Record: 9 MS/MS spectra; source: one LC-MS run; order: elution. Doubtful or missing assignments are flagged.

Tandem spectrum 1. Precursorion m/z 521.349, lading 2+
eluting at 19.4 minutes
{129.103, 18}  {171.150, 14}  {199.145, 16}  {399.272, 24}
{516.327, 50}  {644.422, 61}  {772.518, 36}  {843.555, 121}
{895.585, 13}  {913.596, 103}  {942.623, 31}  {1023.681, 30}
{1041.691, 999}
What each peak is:
mz,ion
516.327,y5
644.422,y6
772.518,y7
843.555,y8
942.623,y9
199.145,b2
895.585,b9
129.103,y1-H2O
171.150,a2
1041.691,precursor
Suggested sequence: VVAKKGVGRK
Conf.: 0.99
Next best: none in contention
Modified residues: none | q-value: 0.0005

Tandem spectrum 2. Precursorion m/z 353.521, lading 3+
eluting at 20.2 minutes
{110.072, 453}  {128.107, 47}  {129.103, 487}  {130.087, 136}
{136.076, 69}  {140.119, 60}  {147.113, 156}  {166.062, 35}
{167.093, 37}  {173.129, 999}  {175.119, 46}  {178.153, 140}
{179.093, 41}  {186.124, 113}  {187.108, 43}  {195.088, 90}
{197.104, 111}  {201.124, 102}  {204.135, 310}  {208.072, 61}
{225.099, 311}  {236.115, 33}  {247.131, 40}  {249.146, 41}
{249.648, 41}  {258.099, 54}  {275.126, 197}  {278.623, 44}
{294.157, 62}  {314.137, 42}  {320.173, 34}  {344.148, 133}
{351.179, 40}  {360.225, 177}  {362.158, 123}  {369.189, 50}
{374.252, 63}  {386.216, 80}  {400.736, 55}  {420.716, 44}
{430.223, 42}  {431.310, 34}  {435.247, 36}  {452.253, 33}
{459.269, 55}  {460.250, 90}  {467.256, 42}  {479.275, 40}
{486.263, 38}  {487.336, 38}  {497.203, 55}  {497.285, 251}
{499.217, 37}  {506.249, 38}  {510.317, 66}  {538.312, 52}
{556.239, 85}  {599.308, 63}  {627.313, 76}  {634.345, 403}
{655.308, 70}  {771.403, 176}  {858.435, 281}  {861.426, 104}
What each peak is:
mz,ion
147.113,y1
204.135,y2
360.225,y4
497.285,y5
249.146,y5 2+
634.345,y6
771.403,y7
858.435,y8
486.263,y9 2+
201.124,b2
129.103,y1-H2O
130.087,y1-NH3
186.124,y2-H2O
187.108,y2-NH3
420.716,y8-H2O 2+
173.129,a2
167.093,int. HG-CO
195.088,int. HG
197.104,int. SH-CO
225.099,int. SH
247.131,int. HH-CO
275.126,int. HH
294.157,int. HGV
344.148,int. SHH-H2O
351.179,int. HGVG
362.158,int. SHH
499.217,int. SHHH
110.072,imm H
Suggested sequence: SLSHHHGVGK
Conf.: 0.99
Next best: none in contention
Modified residues: none | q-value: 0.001

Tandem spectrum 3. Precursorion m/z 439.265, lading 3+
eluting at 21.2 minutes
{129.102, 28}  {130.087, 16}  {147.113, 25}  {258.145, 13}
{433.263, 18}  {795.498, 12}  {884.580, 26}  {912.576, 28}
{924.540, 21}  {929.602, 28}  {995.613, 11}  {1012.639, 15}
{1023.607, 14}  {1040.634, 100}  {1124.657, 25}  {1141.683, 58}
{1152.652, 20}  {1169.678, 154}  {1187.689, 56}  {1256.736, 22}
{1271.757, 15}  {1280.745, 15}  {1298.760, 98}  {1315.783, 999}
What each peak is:
mz,ion
147.113,y1
912.576,b8
1040.634,b9
1169.678,b10
129.102,y1-H2O
130.087,y1-NH3
258.145,y2-H2O
1141.683,y10-H2O
795.498,b7-H2O
1023.607,b9-NH3
1152.652,b10-NH3
884.580,a8
1012.639,a9
433.263,precursor-H2O 3+
1315.783,precursor
Suggested sequence: RLRGTKTVQEK
Conf.: 0.90
Next best: none in contention
Modified residues: none | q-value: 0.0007

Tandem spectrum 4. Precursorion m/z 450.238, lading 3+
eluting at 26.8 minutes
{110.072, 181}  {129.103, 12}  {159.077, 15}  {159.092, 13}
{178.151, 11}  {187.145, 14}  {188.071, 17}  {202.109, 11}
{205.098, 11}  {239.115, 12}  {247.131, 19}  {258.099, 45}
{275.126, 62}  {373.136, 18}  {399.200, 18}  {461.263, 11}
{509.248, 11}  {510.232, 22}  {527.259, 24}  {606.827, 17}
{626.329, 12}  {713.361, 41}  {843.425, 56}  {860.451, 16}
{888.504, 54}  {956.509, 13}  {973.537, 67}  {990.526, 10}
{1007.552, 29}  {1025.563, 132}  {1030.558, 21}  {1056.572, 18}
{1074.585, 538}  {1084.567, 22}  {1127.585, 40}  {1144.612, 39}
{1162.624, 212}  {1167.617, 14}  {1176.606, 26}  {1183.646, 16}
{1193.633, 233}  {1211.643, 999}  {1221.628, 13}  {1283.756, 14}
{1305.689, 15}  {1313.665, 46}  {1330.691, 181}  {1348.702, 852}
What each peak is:
mz,ion
205.098,y1
860.451,y8
973.537,y9
1074.585,y10
1211.643,y11
275.126,b2
1144.612,b11
843.425,y8-NH3
956.509,y9-NH3
1056.572,y10-H2O
1193.633,y11-H2O
1127.585,b11-NH3
247.131,a2
1348.702,precursor
239.115,int. HT
110.072,imm H
159.092,imm W
Suggested sequence: HHTIGGSRRAAW
Conf.: 0.90
Next best: none in contention
Modified residues: none | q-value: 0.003

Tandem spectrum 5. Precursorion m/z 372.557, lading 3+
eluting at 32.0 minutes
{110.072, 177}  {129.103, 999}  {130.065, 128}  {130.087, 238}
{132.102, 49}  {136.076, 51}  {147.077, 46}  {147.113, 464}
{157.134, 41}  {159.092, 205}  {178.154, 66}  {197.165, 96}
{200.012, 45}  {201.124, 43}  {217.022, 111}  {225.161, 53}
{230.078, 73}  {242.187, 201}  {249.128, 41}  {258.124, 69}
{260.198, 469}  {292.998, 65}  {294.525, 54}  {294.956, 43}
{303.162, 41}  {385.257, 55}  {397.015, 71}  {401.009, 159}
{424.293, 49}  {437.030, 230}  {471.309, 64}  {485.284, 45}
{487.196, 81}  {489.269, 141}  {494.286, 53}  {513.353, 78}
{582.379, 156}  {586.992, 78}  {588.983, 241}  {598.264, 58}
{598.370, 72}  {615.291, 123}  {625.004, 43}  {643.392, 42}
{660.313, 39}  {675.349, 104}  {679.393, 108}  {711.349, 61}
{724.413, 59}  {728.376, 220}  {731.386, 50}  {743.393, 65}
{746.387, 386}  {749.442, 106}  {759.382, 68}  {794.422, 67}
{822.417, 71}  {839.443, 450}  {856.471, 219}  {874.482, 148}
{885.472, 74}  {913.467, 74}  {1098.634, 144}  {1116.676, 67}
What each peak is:
mz,ion
147.113,y1
260.198,y2
489.269,y4
675.349,y5
746.387,y6
874.482,y7
494.286,y8 2+
242.187,b2
856.471,b7
485.284,b8 2+
129.103,y1-H2O
130.087,y1-NH3
728.376,y6-H2O
225.161,b2-NH3
424.293,b4-NH3
724.413,b6-NH3
839.443,b7-NH3
230.078,int. ND
258.124,int. AW
487.196,int. AWND
159.092,imm W
Suggested sequence: KLKAWNDIK
Conf.: 0.99
Next best: none in contention
Modified residues: none | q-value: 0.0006

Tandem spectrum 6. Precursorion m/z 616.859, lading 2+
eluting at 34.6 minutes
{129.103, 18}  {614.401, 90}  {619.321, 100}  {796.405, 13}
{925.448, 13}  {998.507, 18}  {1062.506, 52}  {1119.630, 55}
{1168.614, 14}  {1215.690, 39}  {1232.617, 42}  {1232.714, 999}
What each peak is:
mz,ion
614.401,y5
619.321,b5
1232.714,precursor
Suggested sequence: RIYADPTKRL
Conf.: 0.60
Next best: none in contention

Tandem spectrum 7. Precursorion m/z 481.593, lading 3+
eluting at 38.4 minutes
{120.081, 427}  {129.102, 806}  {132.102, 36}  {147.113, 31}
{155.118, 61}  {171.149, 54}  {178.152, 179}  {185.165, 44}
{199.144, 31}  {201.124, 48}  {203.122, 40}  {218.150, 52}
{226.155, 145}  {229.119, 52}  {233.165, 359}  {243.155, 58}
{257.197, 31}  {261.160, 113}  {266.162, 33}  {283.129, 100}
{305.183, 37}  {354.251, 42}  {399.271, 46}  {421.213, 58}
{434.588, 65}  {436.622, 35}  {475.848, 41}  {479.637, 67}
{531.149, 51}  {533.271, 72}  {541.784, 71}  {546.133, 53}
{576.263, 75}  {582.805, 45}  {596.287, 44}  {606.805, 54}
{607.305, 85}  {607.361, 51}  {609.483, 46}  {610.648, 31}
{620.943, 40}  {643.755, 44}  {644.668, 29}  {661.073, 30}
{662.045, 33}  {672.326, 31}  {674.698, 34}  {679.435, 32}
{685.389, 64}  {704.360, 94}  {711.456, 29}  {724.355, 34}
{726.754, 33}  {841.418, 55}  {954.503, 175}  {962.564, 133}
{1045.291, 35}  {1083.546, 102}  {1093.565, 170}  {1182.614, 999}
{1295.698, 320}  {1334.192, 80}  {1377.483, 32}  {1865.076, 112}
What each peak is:
mz,ion
218.150,y2
576.263,y6
704.360,y7
841.418,y8
421.213,y8 2+
954.503,y9
1083.546,y10
1182.614,y11
1295.698,y12
261.160,b2
201.124,y2-NH3
533.271,y10-H2O 2+
582.805,y11-H2O 2+
1093.565,b10-NH3
233.165,a2
229.119,int. VE
266.162,int. HK
120.081,imm F
Suggested sequence: FLVELHKGGEDKA
Conf.: 0.99
Next best: none in contention
Modified residues: none | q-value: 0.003

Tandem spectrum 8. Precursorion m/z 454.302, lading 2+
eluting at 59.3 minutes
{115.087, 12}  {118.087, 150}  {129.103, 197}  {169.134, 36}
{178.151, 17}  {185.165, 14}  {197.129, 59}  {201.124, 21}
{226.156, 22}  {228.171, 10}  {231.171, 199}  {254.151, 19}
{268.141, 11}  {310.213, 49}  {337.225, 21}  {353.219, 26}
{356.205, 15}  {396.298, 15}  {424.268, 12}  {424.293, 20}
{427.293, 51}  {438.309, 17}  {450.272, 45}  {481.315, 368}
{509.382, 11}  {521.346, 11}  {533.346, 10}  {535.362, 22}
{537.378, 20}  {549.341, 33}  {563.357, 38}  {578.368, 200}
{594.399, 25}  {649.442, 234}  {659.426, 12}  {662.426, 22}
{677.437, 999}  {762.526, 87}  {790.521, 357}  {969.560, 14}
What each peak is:
mz,ion
118.087,y1
231.171,y2
427.293,y4
228.171,b2
481.315,b5
578.368,b6
677.437,b7
790.521,b8
659.426,b7-H2O
649.442,a7
762.526,a8
169.134,int. PV-CO
197.129,int. PV
254.151,int. VGP
310.213,int. PVL
353.219,int. VGPV
Suggested sequence: KVGPVPVLV
Conf.: 0.99
Next best: none in contention
Modified residues: none | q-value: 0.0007

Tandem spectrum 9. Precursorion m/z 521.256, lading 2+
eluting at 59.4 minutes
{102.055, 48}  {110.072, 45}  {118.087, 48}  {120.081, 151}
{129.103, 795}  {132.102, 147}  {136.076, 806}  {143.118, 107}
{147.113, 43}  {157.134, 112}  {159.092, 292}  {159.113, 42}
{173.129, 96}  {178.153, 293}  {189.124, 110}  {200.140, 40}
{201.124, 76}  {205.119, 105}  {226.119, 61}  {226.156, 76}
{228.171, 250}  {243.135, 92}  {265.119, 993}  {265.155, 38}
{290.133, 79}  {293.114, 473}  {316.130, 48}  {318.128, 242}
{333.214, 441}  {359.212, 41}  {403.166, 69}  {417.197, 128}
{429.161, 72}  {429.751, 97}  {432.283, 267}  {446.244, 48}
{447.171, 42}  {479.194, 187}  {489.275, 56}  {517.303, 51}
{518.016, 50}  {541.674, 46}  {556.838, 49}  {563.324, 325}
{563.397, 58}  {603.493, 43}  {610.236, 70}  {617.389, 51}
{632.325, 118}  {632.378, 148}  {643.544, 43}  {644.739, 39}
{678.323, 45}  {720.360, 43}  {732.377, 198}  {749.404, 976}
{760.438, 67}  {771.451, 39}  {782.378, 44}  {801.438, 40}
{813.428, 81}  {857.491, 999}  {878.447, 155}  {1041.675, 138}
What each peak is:
mz,ion
118.087,y1
205.119,y2
333.214,y3
432.283,y4
563.324,y5
749.404,y6
878.447,y7
293.114,b2
479.194,b3
610.236,b4
732.377,y6-NH3
265.119,a2
228.171,int. VK
290.133,int. WM-CO
316.130,int. EW
318.128,int. WM
359.212,int. MVK
417.197,int. WMV
429.161,int. EWM-H2O
446.244,int. MVKS
447.171,int. EWM
102.055,imm E
136.076,imm Y
159.092,imm W
Suggested sequence: YEWMVKSV
Conf.: 0.99
Next best: none in contention
Modified residues: none | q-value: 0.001

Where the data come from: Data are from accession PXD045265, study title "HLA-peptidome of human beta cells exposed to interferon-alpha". Sample from Homo sapiens. Immunopeptidomics of the human ECN90 beta-cell line, resting or exposed to interferon-alpha, to see how the cytokine changes the HLA class I peptide repertoire. Only interferon-alpha-treated runs are present in this subset, with biological replicates split into odd and even HPLC fractions. Recorded for this sample: strain: ECN90 beta-cell line; material: pancreatic beta cells; treatment: interferon-alpha; fraction: odd HPLC fractions pool. Enzyme: none (no digestion step). Which instrument? Q Exactive HF.